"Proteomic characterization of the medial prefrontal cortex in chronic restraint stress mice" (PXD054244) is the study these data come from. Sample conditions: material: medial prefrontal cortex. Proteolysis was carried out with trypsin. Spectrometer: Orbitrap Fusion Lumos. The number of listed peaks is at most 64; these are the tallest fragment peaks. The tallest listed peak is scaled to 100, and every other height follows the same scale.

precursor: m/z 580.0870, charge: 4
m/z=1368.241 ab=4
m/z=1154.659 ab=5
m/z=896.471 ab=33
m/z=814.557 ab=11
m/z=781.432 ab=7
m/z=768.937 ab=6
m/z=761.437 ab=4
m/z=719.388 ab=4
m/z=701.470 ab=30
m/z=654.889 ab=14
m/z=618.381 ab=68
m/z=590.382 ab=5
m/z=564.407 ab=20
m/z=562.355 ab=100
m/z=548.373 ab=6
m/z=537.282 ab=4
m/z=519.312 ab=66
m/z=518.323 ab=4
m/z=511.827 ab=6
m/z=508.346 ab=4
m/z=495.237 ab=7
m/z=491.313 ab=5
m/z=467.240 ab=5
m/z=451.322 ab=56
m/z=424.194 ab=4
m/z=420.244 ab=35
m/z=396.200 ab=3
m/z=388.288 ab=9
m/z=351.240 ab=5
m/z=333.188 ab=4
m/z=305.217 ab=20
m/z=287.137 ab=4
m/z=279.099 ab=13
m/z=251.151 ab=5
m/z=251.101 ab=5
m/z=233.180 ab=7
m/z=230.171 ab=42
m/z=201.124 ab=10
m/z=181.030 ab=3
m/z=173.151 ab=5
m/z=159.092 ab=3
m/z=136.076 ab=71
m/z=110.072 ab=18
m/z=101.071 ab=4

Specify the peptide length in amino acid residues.
A total of 15 residues.

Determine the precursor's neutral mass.
Taking the proton mass 1.00728 off the m/z and then multiplying by 4 gives 2316.319 Da.

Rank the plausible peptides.
[+304.2071]-DVVYDIASQAHLHLK[+304.2071] [confident, 99%]

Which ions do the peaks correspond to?
451.322 y1, 564.407 y2, 701.470 y3, 351.240 y3^2+, 814.557 y4, 511.827 y6^2+, 654.889 y9^2+, 420.244 b1, 519.312 b2, 618.381 b3, 896.471 b5, 491.313 a2, 590.382 a3, 251.151 HL internal, 279.099 YD internal, 287.137 ASQ internal, 424.194 SQAH internal, 101.071 imm. Q, 110.072 imm. H, 136.076 imm. Y, 305.217 cleaved tag